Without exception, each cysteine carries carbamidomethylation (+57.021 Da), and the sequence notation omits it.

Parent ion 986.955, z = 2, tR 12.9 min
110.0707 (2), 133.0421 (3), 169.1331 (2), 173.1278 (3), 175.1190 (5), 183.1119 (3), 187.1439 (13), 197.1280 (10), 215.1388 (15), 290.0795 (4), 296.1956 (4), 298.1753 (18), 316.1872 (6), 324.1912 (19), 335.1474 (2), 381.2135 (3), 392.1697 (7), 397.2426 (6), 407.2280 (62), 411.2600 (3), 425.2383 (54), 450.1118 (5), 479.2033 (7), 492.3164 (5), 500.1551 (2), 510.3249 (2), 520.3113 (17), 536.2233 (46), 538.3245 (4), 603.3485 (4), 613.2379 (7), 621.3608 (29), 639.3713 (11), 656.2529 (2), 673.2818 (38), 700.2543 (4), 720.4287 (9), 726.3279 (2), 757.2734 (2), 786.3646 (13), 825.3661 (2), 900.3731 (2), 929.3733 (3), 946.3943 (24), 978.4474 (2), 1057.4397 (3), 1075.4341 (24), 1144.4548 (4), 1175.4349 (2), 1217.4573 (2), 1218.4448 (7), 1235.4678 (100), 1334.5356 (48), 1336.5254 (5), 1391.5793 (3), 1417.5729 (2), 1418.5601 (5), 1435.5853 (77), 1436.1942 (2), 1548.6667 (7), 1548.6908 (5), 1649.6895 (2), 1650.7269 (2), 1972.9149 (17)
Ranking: {"[Gln->pyro-Glu]-QVLTLTVCECLHGSGCR": "confident"}
Mods: cyclisation to pyroglutamate on the N-terminus | Formula: C80H133N25O27S3 | Intensity explained: 90% | Measured neutral mass: 1971.895 Da | Order not shown by the fragments: Q1-L3
Ions assigned:
110.0707 2 imm H
133.0421 3 imm C(cam)
169.1331 2 ?
173.1278 3 ?
175.1190 5 y1
183.1119 3 a2
187.1439 13 int. LT-CO
197.1280 10 int. LT-H2O
215.1388 15 int. LT
290.0795 4 int. CE
296.1956 4 a3
298.1753 18 int. TLT-H2O
316.1872 6 int. TLT
324.1912 19 b3
335.1474 2 y2
381.2135 3 ?
392.1697 7 y3
397.2426 6 a4
407.2280 62 b4-H2O
411.2600 3 ?
425.2383 54 b4
450.1118 5 int. CEC
479.2033 7 y4
492.3164 5 ?
500.1551 2 ?
510.3249 2 a5
520.3113 17 b5-H2O
536.2233 46 y5
538.3245 4 b5
603.3485 4 ?
613.2379 7 ?
621.3608 29 b6-H2O
639.3713 11 b6
656.2529 2 y6-NH3
673.2818 38 y6
700.2543 4 ?
720.4287 9 b7-H2O
726.3279 2 ?
757.2734 2 ?
786.3646 13 y7
825.3661 2 y14^2
900.3731 2 ?
929.3733 3 y8-NH3
946.3943 24 y8
978.4474 2 precursor-NH3^2
1057.4397 3 ?
1075.4341 24 y9
1144.4548 4 ?
1175.4349 2 ?
1217.4573 2 y10-H2O
1218.4448 7 y10-NH3
1235.4678 100 y10
1334.5356 48 y11
1336.5254 5 ?
1391.5793 3 ?
1417.5729 2 y12-H2O
1418.5601 5 y12-NH3
1435.5853 77 y12
1436.1942 2 ?
1548.6667 7 y13
1548.6908 5 ?
1649.6895 2 ?
1650.7269 2 ?
1972.9149 17 ?

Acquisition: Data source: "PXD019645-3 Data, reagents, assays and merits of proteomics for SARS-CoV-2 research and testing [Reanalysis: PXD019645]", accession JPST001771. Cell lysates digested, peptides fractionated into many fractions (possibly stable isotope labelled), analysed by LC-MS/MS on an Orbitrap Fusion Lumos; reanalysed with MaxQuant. Recorded for this sample: material: cells. Digestion of the proteins employed trypsin. Measured on Orbitrap Fusion Lumos.